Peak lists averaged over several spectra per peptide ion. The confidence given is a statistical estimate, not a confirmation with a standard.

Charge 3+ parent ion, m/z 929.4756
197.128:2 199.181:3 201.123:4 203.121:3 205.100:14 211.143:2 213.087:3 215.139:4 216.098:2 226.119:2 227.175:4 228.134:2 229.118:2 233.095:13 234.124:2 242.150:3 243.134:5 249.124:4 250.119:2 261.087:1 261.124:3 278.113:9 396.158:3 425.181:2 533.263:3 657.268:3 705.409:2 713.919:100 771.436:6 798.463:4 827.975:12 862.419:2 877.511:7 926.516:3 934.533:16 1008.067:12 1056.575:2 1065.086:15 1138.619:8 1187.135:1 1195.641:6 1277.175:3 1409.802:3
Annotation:
798.463  y7
713.919  y12(2+)
771.436  y13(2+)
827.975  y14(2+)
877.511  y15(2+)
934.533  y16(2+)
1008.067  y17(2+)
1065.086  y18(2+)
1138.619  y19(2+)
233.095  b2
396.158  b3
1409.802  y12-NH3
705.409  y12-NH3(2+)
1056.575  y18-NH3(2+)
1187.135  y20-H2O(2+)
205.100  a2
197.128  PV internal
201.123  LD-CO internal
213.087  DP internal
229.118  LD internal
242.150  AVA internal
261.124  PY internal
Possible sequences:
#1 TMYN(deam)FNFNVLDPYIVRPVAVAWR [fairly confident]
#2 TMYNFN(deam)FNVLDPYIVRPVAVAWR [doubtful]
The site of the modification is ambiguous.
Modifications: deamidation on N4
Share of listed intensity explained: 78%
Taxon: Escherichia coli

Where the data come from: This one is from Escherichia coli. Method used for fragmentation: HCD.